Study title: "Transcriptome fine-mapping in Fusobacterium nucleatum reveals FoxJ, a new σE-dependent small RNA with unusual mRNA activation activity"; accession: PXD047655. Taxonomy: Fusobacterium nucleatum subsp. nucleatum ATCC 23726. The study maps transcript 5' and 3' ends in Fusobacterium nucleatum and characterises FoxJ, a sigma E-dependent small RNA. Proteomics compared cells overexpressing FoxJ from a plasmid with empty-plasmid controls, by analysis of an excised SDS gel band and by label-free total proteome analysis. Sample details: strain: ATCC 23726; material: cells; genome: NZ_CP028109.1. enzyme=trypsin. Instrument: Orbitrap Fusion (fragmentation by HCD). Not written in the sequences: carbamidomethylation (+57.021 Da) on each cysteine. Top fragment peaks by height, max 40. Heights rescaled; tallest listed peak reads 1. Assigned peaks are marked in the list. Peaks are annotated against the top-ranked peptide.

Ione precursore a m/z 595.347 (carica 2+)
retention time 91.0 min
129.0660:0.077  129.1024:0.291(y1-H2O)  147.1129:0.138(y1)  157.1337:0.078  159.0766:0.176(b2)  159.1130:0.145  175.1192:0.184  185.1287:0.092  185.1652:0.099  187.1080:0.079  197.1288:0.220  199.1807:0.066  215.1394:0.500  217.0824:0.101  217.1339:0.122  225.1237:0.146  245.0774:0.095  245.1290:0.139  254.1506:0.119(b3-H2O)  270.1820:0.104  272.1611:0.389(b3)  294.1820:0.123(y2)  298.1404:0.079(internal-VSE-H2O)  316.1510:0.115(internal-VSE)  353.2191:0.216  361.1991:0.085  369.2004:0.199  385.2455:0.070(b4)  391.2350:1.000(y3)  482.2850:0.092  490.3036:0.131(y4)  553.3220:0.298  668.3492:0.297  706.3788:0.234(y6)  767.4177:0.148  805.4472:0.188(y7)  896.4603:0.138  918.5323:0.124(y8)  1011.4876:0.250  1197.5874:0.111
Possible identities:
  TGILVSEVPFK 0.99
Modifications: none
Monoisotopic mass: 1188.6754 Da
Source protein: MORN repeat protein (HMPREF0397_1486, D5RE51)
Location: 128-138
Protein's organism: Fusobacterium nucleatum
Residues the ladder does not order: T1-G2, S6-E7